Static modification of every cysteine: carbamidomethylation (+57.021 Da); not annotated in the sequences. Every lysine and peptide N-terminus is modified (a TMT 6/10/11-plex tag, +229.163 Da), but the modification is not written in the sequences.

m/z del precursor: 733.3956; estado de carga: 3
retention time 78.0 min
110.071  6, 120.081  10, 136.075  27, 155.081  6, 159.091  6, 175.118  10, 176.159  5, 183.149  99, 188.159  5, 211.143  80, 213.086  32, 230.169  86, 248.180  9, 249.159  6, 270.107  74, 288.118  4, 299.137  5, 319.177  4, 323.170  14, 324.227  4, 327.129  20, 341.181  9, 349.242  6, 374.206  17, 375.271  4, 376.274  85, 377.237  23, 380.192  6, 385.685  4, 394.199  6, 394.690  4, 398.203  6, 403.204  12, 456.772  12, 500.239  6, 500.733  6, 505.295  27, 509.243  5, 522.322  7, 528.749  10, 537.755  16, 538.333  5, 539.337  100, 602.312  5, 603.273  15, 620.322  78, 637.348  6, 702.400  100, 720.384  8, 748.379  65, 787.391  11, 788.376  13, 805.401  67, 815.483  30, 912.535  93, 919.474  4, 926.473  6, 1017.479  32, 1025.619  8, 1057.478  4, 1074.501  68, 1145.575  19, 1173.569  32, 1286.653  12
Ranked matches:
1. FQDQGPDGVLPLYYK: 99%
Mods: only the fixed ones | Calculated mass: 2197.1825 Da | Precursor mass error: -8.0 ppm | Share of listed intensity explained: 86% | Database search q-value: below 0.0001 | Source protein: Biotin--protein ligase (Hlcs, Q920N2) | Protein positions: 647-661 | Organism: Mus musculus | Observed mass: 2197.165 Da
Matched peaks:
y1 +K 376.27
y2 +Y 539.34
y3 +Y 702.40
y4 +L 815.48
y5 +P 912.54
y5++ 456.77
y6 +L 1025.62
b1 +F 377.24
b2 +Q 505.30
b3 +D 620.32
b4 +Q 748.38
b5 +G 805.40
b7 +PD 1017.48
b8 +G 1074.50
b9 +V 1173.57
b10 +L 1286.65
b3-H2O 602.31
b5-H2O 787.39
b5-NH3 788.38
b8-NH3 1057.48
a1 349.24
a4 720.38
a9 1145.58
internal GP 155.08
internal LP-CO 183.15
internal LP 211.14
internal PD 213.09
internal GPD 270.11
internal LPL 324.23
internal GPDG 327.13
internal PLY 374.21
Imm-F 120.08
Imm-Y 136.08
tag ion 230.17

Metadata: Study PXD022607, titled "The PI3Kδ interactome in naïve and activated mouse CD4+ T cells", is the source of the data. Species of origin: Mus musculus. The protease used was trypsin. MS instrument: Q Exactive Plus | fragmentation: HCD.